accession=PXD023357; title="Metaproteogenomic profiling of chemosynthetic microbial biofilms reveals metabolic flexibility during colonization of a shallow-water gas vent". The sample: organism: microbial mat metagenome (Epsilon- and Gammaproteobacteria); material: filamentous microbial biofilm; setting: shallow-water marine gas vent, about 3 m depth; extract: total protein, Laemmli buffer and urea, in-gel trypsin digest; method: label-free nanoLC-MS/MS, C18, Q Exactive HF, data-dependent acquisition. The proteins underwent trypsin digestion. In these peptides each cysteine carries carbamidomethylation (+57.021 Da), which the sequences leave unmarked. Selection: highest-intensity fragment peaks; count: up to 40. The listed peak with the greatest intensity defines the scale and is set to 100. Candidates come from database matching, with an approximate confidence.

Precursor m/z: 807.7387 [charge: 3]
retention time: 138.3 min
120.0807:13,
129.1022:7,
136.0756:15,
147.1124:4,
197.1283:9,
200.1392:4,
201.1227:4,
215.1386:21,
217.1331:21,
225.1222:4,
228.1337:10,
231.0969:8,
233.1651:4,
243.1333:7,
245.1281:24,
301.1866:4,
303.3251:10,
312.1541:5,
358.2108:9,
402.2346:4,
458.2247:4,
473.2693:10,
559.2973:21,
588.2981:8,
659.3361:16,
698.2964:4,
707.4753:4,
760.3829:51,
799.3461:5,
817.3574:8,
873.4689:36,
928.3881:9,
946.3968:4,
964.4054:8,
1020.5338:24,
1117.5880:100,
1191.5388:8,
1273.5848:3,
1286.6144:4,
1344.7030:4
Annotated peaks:
ion	m/z
y1+ +K	147.1124
y3+ +GP	301.1866
y4+ +T	402.2346
y5+ +A	473.2693
y6+ +D	588.2981
y7+ +A	659.3361
y8+ +T	760.3829
y9+ +I	873.4689
y10+ +F	1020.5338
y11+ +P	1117.5880
y11++	559.2973
y13+ +NL	1344.7030
b2+ +EL	243.1333
b9+	964.4054
b11+ +IN	1191.5388
y1-H2O+	129.1022
y5-H2O++	228.1337
b2-H2O+	225.1222
b3-H2O+	312.1541
b8-H2O+	817.3574
b9-H2O+	946.3968
b12-H2O+	1286.6144
a2+	215.1386
int(LS)	201.1227
int(PF-CO)	217.1331
int(TE)	231.0969
int(PF)	245.1281
int(LPF)	358.2108
int(TEIN)	458.2247
F immonium	120.0807
Proposed sequence: ELSSSTETEINLPFITADATGPK
Assignment confidence: firm
Theoretical neutral mass: 2420.1959 Da; Precursor error: -0.7 ppm; Backbone bonds with an ion: 14 of 22; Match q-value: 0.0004; Precursor neutral mass: 2420.194 Da; Residues the ladder does not order: E1-L2, S3-E9, G21-P22